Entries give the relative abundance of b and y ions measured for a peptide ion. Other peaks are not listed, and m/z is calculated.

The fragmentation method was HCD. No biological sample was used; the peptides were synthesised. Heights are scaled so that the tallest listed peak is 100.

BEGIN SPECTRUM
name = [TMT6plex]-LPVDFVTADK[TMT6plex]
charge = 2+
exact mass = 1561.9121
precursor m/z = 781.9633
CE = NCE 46
[343.25,100] b(1)+,[376.28,98] y(1)+,[440.31,14] b(2)+,
[491.30,22] y(2)+,[539.38,5] b(3)+,[562.34,27] y(3)+,
[654.40,62] b(4)+,[663.39,41] y(4)+,[762.46,15] y(5)+,
[801.47,14] b(5)+,[900.54,6] b(6)+,[909.52,12] y(6)+,
[1024.55,10] y(7)+,[1220.67,9] y(9)+
END SPECTRUM

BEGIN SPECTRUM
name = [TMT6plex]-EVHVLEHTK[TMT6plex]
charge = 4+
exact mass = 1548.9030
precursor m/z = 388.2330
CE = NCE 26
[239.17,16] y(2)++,[298.17,100] b(3)++,[307.69,40] y(3)++,
[347.71,33] b(4)++,[358.54,28] b(7)+++,[359.21,85] b(1)+,
[364.88,25] y(7)+++,[372.22,16] y(4)++,[376.28,79] y(1)+,
[392.22,31] b(8)+++,[397.91,18] y(8)+++,[404.25,17] b(5)++,
[428.76,44] y(5)++,[458.28,91] b(2)+,[468.77,65] b(6)++,
[477.32,79] y(2)+,[478.29,47] y(6)++,[537.30,18] b(7)++,
[595.34,46] b(3)+,[596.36,17] y(8)++,[614.38,10] y(3)+,
[694.41,7] b(4)+,[743.42,5] y(4)+,[807.49,5] b(5)+,
[936.54,9] b(6)+
END SPECTRUM

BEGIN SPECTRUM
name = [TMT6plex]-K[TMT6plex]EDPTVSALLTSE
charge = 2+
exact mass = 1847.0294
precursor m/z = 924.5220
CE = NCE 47
[148.06,25] y(1)+,[235.09,25] y(2)+,[564.84,56] b(6)++,
[587.43,31] b(1)+,[608.35,56] b(7)++,[716.47,19] b(2)+,
[831.50,100] b(3)+,[1029.60,12] b(5)+,[1128.67,6] b(6)+
END SPECTRUM

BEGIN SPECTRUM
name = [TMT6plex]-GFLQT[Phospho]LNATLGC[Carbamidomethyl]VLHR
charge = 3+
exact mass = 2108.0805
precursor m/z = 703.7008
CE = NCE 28
[175.12,21] y(1)+,[312.18,23] y(2)+,[371.19,15] y(6)++,
[425.26,23] y(3)+,[427.74,15] y(7)++,[434.26,6] b(2)+,
[478.26,24] y(8)++,[513.78,20] y(9)++,[524.33,11] y(4)+,
[547.34,16] b(3)+,[570.80,58] y(10)++,[627.34,14] y(11)++,
[675.40,38] b(4)+,[684.36,21] y(5)+,[741.38,100] y(6)+,
[854.47,53] y(7)+,[955.51,46] y(8)+,[969.50,12] b(6)+,
[1026.55,27] y(9)+,[1083.54,7] b(7)+,[1140.59,27] y(10)+,
[1154.58,8] b(8)+
END SPECTRUM

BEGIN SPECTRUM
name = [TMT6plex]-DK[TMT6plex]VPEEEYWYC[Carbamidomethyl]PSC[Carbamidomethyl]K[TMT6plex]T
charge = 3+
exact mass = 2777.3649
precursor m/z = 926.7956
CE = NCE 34
[345.20,15] b(1)+,[351.73,6] b(2)++,[401.27,14] b(3)++,
[411.22,13] y(5)++,[477.32,11] y(2)+,[491.24,12] y(6)++,
[514.31,14] b(5)++,[578.83,28] b(6)++,[637.35,11] y(3)+,
[643.36,100] b(7)++,[702.46,6] b(2)+,[724.39,25] y(4)+,
[724.89,94] b(8)++,[801.52,22] b(3)+,[817.93,37] b(9)++,
[821.44,76] y(5)+,[899.46,13] b(10)++,[981.47,29] y(6)+,
[1144.53,22] y(7)+,[1156.66,4] b(6)+,[1285.70,9] b(7)+,
[1330.61,5] y(8)+,[1448.77,8] b(8)+
END SPECTRUM

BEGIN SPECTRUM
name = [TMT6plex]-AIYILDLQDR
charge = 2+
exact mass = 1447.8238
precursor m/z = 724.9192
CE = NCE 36
[175.12,56] y(1)+,[290.15,4] y(2)+,[301.21,48] b(1)+,
[414.29,37] b(2)+,[418.20,4] y(3)+,[531.29,100] y(4)+,
[577.35,42] b(3)+,[646.32,7] y(5)+,[690.44,39] b(4)+,
[759.40,12] y(6)+,[803.52,15] b(5)+,[872.48,12] y(7)+,
[918.55,71] b(6)+,[1031.63,8] b(7)+,[1035.55,28] y(8)+,
[1148.63,23] y(9)+,[1159.69,3] b(8)+,[1274.72,13] b(9)+
END SPECTRUM

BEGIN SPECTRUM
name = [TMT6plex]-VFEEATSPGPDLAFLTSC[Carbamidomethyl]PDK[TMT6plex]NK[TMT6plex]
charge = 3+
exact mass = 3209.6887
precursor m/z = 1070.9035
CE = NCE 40
[329.24,66] b(1)+,[376.28,29] y(1)+,[424.29,38] y(3)++,
[476.31,30] b(2)+,[490.32,25] y(2)+,[530.33,20] y(5)++,
[605.35,58] b(3)+,[610.35,5] y(6)++,[653.86,5] y(7)++,
[704.39,10] y(8)++,[734.39,100] b(4)+,[760.93,3] y(9)++,
[805.43,78] b(5)+,[847.58,58] y(3)+,[869.98,5] y(11)++,
[906.48,82] b(6)+,[926.52,4] y(12)++,[962.60,8] y(4)+,
[993.51,91] b(7)+,[1059.66,60] y(5)+,[1109.60,4] y(16)++,
[1147.58,24] b(9)+,[1219.69,20] y(6)+,[1306.72,23] y(7)+,
[1359.66,16] b(11)+,[1407.77,33] y(8)+,[1520.85,19] y(9)+,
[1543.78,4] b(13)+,[1667.92,10] y(10)+,[1738.96,7] y(11)+
END SPECTRUM

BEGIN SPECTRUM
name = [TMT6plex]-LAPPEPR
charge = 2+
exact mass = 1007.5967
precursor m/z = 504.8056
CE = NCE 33
[175.12,8] y(1)+,[272.17,100] y(2)+,[343.25,11] b(1)+,
[414.29,22] b(2)+,[511.34,1] b(3)+,[595.32,3] y(5)+,
[666.36,2] y(6)+,[737.44,15] b(5)+
END SPECTRUM

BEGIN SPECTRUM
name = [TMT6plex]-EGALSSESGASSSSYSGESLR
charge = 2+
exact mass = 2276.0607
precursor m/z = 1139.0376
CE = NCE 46
[175.12,56] y(1)+,[288.20,10] y(2)+,[359.21,50] b(1)+,
[375.24,29] y(3)+,[416.23,71] b(2)+,[487.27,100] b(3)+,
[504.28,2] y(4)+,[561.30,11] y(5)+,[600.36,50] b(4)+,
[648.33,9] y(6)+,[687.39,33] b(5)+,[774.42,17] b(6)+,
[811.39,9] y(7)+,[898.43,10] y(8)+,[903.46,20] b(7)+,
[985.46,7] y(9)+,[990.49,13] b(8)+,[1047.52,14] b(9)+,
[1072.49,6] y(10)+,[1118.55,8] b(10)+,[1159.52,5] y(11)+,
[1205.58,4] b(11)+,[1230.56,3] y(12)+,[1287.58,4] y(13)+,
[1292.62,2] b(12)+,[1374.61,10] y(14)+
END SPECTRUM

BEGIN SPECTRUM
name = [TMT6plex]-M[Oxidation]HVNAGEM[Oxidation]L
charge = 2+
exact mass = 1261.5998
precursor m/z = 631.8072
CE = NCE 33
[132.10,2] y(1)+,[279.14,55] y(2)+,[364.19,30] b(4)++,
[377.21,8] b(1)+,[399.71,24] b(5)++,[408.18,3] y(3)+,
[428.22,38] b(6)++,[465.20,4] y(4)+,[492.74,100] b(7)++,
[514.26,22] b(2)+,[536.24,6] y(5)+,[566.26,37] b(8)++,
[613.33,25] b(3)+,[650.28,3] y(6)+,[727.38,22] b(4)+,
[798.41,15] b(5)+,[855.43,11] b(6)+,[984.48,20] b(7)+
END SPECTRUM

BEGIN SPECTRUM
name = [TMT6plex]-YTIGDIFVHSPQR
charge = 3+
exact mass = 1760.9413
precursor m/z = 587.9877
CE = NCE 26
[175.12,8] y(1)+,[312.66,48] y(5)++,[362.20,22] y(6)++,
[393.23,2] b(1)+,[400.23,22] y(3)+,[435.73,24] y(7)++,
[487.26,62] y(4)+,[492.27,52] y(8)++,[494.28,4] b(2)+,
[549.79,2] y(9)++,[578.30,3] y(10)++,[607.37,6] b(3)+,
[624.32,100] y(5)+,[638.35,28] b(9)++,[664.39,3] b(4)+,
[681.87,18] b(10)++,[685.36,3] y(12)++,[723.39,33] y(6)+,
[779.41,91] b(5)+,[794.42,8] b(12)++,[870.46,19] y(7)+,
[892.50,60] b(6)+,[1039.57,40] b(7)+,[1138.63,29] b(8)+
END SPECTRUM

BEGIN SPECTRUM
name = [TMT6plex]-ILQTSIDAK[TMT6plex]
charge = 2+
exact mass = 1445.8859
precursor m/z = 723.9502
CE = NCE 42
[343.25,100] b(1)+,[376.28,32] y(1)+,[447.31,94] y(2)+,
[456.34,52] b(2)+,[562.34,26] y(3)+,[584.40,40] b(3)+,
[675.42,11] y(4)+,[685.44,16] b(4)+,[762.46,16] y(5)+,
[772.48,17] b(5)+,[863.50,15] y(6)+,[885.56,4] b(6)+,
[991.56,7] y(7)+,[1000.59,20] b(7)+,[1071.62,3] b(8)+,
[1104.65,11] y(8)+
END SPECTRUM